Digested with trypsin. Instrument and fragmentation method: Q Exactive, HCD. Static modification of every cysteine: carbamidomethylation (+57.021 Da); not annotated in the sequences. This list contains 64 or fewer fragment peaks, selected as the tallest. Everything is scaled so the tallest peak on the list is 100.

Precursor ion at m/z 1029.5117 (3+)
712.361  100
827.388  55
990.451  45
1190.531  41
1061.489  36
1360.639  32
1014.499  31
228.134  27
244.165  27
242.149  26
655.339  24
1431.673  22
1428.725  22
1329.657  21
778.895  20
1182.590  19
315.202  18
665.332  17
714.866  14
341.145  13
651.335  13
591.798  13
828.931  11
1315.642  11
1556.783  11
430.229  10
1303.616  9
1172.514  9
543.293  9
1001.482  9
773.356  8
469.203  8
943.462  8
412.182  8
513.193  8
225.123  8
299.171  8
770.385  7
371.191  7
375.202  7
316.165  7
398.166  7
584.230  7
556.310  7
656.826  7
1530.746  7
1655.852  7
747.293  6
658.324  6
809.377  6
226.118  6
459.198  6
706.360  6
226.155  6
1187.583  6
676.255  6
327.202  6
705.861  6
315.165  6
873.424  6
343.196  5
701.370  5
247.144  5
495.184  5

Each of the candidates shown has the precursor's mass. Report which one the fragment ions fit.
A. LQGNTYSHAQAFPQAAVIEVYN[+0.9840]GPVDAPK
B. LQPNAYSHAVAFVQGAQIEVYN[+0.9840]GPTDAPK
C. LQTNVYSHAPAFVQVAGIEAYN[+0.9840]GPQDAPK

Best fit: C
Ion types: b and y; matched: 6 for A, 4 for B and 28 for C.

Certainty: 99%
Explained peaks:
  712.361 y7
  827.388 y8
  990.451 y9
  1190.531 y11
  1061.489 y10
  1360.639 y13
  1014.499 b9
  228.134 internal-VQ
  244.165 y2
  242.149 b2
  655.339 y6
  1431.673 y14
  1428.725 b13
  1329.657 b12
  778.895 b14 2+
  1182.590 b11
  315.202 y3
  665.332 b12 2+
  714.866 b13 2+
  341.145 internal-PQD
  591.798 b11 2+
  1315.642 y25 2+
  1556.783 b14
  430.229 y4
  1303.616 y12
  1172.514 y11-H2O
  543.293 internal-PAFVQ
  943.462 b8
  412.182 internal-PQDA
  225.123 b2-NH3
  299.171 internal-QVA
  770.385 b14-NH3 2+
  371.191 internal-AGIE
  375.202 internal-FVQ
  316.165 internal-PAF
  398.166 internal-N[+0.9840]GPQ
  556.310 b5
  1530.746 y15
  1655.852 b15
  809.377 y8-H2O
  226.118 internal-PQ
  459.198 internal-YSHA
  706.360 b13-NH3 2+
  226.155 y2-H2O
  327.202 internal-VQV
  705.861 b13-H2O 2+
  315.165 internal-TNV
  343.196 b3
  247.144 internal-FV